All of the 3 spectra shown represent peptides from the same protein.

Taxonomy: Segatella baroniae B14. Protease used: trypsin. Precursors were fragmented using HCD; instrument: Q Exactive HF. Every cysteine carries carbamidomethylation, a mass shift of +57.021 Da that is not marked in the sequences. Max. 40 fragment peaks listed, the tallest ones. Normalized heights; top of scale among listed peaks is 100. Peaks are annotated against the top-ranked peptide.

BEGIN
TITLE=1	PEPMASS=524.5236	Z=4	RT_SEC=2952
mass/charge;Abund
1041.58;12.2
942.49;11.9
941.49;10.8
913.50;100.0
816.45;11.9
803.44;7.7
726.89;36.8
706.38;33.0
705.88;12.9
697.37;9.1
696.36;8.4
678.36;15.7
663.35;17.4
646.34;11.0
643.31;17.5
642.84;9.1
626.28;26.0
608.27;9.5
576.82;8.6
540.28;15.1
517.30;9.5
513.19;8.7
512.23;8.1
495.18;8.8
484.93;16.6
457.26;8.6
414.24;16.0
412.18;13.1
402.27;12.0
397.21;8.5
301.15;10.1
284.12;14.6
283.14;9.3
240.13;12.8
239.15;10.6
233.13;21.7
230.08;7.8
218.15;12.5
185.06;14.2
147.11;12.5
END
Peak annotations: 147.11 -> y1 | 218.15 -> y2 | 230.08 -> b2 | 284.12 -> internal PAD | 301.15 -> internal GDK | 397.21 -> internal IPAD | 402.27 -> y4 | 412.18 -> internal PADQ | 414.24 -> internal GDKI | 457.26 -> y9^2 | 484.93 -> y14^3 | 513.19 -> b5-NH3 | 517.30 -> y5 | 540.28 -> internal PADQK | 576.82 -> y11-NH3^2 | 626.28 -> b6-NH3 | 642.84 -> y12^2 | 643.31 -> b6 | 646.34 -> y6 | 678.36 -> y13^2 | 726.89 -> y14^2 | 816.45 -> y8 | 913.50 -> y9
Assignment: DNGDKIPADQKPGIEDALAK - high

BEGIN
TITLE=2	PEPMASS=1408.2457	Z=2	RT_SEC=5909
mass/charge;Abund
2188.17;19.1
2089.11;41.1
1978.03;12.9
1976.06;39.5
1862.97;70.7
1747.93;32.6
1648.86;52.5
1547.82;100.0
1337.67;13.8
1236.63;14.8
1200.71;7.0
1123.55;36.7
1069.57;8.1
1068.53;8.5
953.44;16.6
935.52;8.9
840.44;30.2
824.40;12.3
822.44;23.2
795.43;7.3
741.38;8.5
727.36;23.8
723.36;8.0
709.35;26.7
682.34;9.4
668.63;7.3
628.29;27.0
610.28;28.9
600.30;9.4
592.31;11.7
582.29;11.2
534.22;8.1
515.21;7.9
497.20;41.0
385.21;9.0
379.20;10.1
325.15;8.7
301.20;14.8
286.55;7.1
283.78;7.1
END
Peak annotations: 325.15 -> b4-H2O | 379.20 -> y3 | 385.21 -> internal VGDI | 497.20 -> b6-H2O | 515.21 -> b6 | 592.31 -> y6 | 600.30 -> a7 | 610.28 -> b7-H2O | 628.29 -> b7 | 709.35 -> b8-H2O | 723.36 -> y7 | 727.36 -> b8 | 822.44 -> b9-H2O | 824.40 -> y8 | 840.44 -> b9 | 935.52 -> b10-H2O | 953.44 -> y9 | 1123.55 -> y11 | 1236.63 -> y12 | 1337.67 -> y13 | 1547.82 -> y15 | 1648.86 -> y16 | 1747.93 -> y17 | 1862.97 -> y18 | 1976.06 -> y19 | 2089.11 -> y20 | 2188.17 -> y21
Assignment: EGGVGDIVLLDVTPLTLGIETMGGVMTK - high

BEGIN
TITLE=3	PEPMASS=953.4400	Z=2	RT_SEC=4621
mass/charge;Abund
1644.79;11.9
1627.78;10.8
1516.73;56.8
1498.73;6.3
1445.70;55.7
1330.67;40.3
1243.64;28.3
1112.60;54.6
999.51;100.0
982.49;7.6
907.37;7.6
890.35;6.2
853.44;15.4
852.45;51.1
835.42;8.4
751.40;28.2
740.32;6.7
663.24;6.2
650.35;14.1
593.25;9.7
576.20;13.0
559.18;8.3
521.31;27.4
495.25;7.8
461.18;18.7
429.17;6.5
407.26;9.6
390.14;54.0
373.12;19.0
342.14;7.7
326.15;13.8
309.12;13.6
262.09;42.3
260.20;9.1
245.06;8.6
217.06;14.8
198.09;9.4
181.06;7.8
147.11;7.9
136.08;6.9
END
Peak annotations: 147.11 -> y1 | 198.09 -> b2-CH4SO | 245.06 -> b2-NH3 | 260.20 -> y2 | 262.09 -> b2 | 326.15 -> b3-CH4SO | 373.12 -> b3-NH3 | 390.14 -> b3 | 407.26 -> y3 | 429.17 -> internal NQAD | 461.18 -> b4 | 521.31 -> y4 | 559.18 -> b5-NH3 | 576.20 -> b5 | 650.35 -> y5 | 663.24 -> b6 | 751.40 -> y6 | 835.42 -> y7-NH3 | 852.45 -> y7 | 907.37 -> b8 | 982.49 -> y8-NH3 | 999.51 -> y8 | 1112.60 -> y9 | 1243.64 -> y10 | 1330.67 -> y11 | 1445.70 -> y12 | 1498.73 -> y13-H2O | 1516.73 -> y13 | 1627.78 -> y14-NH3 | 1644.79 -> y14
Assignment: M(+15.99)NQADSMIFTTENFLK - high

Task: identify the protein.
Chaperone protein DnaK (dnaK, D8DYF6).

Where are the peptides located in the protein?
EGGVGDIVLLDVTPLTLGIETMGGVMTK (378-405), MNQADSMIFTTENFLK (531-546), DNGDKIPADQKPGIEDALAK (547-566).

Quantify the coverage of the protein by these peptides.
Covered: 64 of 633 residues = 10%.